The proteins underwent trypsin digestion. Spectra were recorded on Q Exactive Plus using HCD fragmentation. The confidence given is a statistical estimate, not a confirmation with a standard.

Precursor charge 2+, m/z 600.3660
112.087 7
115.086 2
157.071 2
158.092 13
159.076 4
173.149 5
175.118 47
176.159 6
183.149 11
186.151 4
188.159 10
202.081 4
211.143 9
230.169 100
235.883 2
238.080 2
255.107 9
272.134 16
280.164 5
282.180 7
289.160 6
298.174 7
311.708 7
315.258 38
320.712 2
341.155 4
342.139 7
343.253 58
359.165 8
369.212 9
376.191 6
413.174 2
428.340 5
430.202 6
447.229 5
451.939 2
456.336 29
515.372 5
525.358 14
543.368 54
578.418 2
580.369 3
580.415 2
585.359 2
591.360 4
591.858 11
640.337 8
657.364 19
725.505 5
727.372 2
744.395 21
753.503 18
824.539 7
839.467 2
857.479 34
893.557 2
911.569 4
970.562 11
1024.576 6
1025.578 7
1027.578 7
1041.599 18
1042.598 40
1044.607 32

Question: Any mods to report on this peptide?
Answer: Yes, it carries a TMT 6/10/11-plex tag on the N-terminus.

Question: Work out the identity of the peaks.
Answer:
175.12  y1
289.16  y2
376.19  y3
447.23  y4
657.36  y6
744.40  y7
857.48  y8
343.25  b1
456.34  b2
543.37  b3
753.50  b5
824.54  b6
911.57  b7
158.09  y1-NH3
272.13  y2-NH3
359.17  y3-NH3
430.20  y4-NH3
640.34  y6-NH3
727.37  y7-NH3
839.47  y8-H2O
525.36  b3-H2O
893.56  b7-H2O
315.26  a1
428.34  a2
515.37  a3
725.51  a5
591.36  precursor-H2O++
591.86  precursor-NH3++
159.08  int. AS
183.15  int. PI-CO
202.08  int. SN
211.14  int. PI
280.16  int. LSP-H2O
282.18  int. PIA
298.17  int. LSP
369.21  int. SPIA
112.09  immonium R-NH3
230.17  cleaved tag

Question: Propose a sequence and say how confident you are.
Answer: [TMT6plex]-LLSPIASNR
Est. probability: 99%

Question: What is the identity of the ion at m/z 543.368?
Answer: Peak m/z 543.368 -> b3: the first 3 residues (LLS), charge 1+.